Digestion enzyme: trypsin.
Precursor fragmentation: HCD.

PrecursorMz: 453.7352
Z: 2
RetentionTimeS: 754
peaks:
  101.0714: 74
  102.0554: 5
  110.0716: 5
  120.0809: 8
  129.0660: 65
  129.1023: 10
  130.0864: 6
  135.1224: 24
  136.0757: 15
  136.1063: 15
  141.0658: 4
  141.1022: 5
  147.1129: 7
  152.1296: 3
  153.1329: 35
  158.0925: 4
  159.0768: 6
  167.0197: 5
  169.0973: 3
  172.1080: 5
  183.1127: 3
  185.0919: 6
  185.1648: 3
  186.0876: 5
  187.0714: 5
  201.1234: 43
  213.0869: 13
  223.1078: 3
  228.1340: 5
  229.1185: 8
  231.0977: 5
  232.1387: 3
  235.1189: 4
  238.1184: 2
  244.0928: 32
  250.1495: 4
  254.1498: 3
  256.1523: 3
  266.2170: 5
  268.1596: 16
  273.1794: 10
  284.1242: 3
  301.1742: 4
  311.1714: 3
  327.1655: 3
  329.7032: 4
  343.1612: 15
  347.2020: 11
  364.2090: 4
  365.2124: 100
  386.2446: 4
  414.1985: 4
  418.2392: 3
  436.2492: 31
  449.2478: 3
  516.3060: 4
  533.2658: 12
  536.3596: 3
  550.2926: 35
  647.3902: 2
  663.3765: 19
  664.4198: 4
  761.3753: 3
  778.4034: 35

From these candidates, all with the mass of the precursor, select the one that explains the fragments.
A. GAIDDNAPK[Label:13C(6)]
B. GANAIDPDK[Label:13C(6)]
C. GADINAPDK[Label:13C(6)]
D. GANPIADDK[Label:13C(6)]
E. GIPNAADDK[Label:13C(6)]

Answer: C (GADINAPDK[Label:13C(6)]). Looking at matched b and y ions, we get 4 for A, 5 for B, 9 for C, 4 for D and 2 for E.

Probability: 99%
Peak labels: {"y3": 365.2124, "a2": 101.0714, "b2": 129.0660, "DI-CO internal": 201.1234, "y1": 153.1329, "y5": 550.2926, "y7": 778.4034, "b3": 244.0928, "y4": 436.2492, "y1-H2O": 135.1224, "y6": 663.3765, "y2": 268.1596, "y1-NH3": 136.1063, "DIN internal": 343.1612, "PD internal": 213.0869, "y5-NH3": 533.2658, "y3-H2O": 347.2020, "DI internal": 229.1185, "AD-CO internal": 159.0768, "PD-CO internal": 185.0919, "NA internal": 186.0876, "AD internal": 187.0714, "AP-CO internal": 141.1022, "IN internal": 228.1340, "ADIN internal": 414.1985, "NA-CO internal": 158.0925, "y2-H2O": 250.1495, "y4-H2O": 418.2392, "AP internal": 169.0973, "APD internal": 284.1242, "y7-NH3": 761.3753}